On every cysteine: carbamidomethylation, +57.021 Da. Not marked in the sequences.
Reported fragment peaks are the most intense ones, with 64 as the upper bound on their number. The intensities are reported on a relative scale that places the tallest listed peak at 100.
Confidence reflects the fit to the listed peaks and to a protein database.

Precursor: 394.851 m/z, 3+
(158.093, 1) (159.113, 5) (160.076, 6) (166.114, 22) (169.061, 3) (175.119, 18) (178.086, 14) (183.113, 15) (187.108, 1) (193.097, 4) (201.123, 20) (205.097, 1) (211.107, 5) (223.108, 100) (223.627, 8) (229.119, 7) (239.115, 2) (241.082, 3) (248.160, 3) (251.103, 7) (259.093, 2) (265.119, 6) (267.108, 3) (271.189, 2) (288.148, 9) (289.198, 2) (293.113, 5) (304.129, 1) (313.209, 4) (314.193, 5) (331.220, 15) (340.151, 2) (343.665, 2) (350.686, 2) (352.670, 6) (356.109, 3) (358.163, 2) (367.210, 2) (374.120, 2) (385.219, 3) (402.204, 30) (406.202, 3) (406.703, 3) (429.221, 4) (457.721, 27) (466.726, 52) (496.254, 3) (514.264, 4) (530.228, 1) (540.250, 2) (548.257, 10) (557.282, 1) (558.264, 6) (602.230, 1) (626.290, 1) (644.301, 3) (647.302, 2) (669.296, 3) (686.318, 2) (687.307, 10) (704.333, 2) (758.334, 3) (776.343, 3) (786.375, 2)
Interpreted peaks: y(1) (175.119), y(2) (331.220), y(2)++ (166.114), y(3)++ (223.627), y(4)++ (288.148), y(5) (704.333), y(5)++ (352.670), y(6)++ (402.204), y(7)++ (466.726), y(8)++ (548.257), b(2) (251.103), y(1)-NH3 (158.093), y(2)-H2O (313.209), y(2)-NH3 (314.193), y(3)-NH3 (429.221), y(4)-H2O (557.282), y(4)-NH3 (558.264), y(5)-H2O (686.318), y(5)-NH3 (687.307), y(5)-H2O++ (343.665), y(6)-NH3 (786.375), y(7)-H2O++ (457.721), a(2) (223.108), int EV-CO (201.123), int EV-H2O (211.107), int EV (229.119), int EE-H2O (241.082), int EE (259.093), int YE-CO (265.119), int YE (293.113), int EVE-H2O (340.151), int EED-H2O (356.109), int EVE (358.163), int EED (374.120)
Hits:
- SYEVEEDRR (0.99)
PTMs: none
Elemental formula: C48H75N15O20
Monoisotopic mass: 1181.5313 Da
Cleavages seen: 8 of 8
Protein's organism: Ruegeria pomeroyi
Order taken from the database: none

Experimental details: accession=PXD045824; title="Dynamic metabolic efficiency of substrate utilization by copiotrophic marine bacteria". The study's record names Alteromonas macleodii and Ruegeria pomeroyi DSS-3. Experimental condition: strain: DSS-3; material: cells; medium: acetate. The digestion used trypsin. Data acquired on Orbitrap Fusion.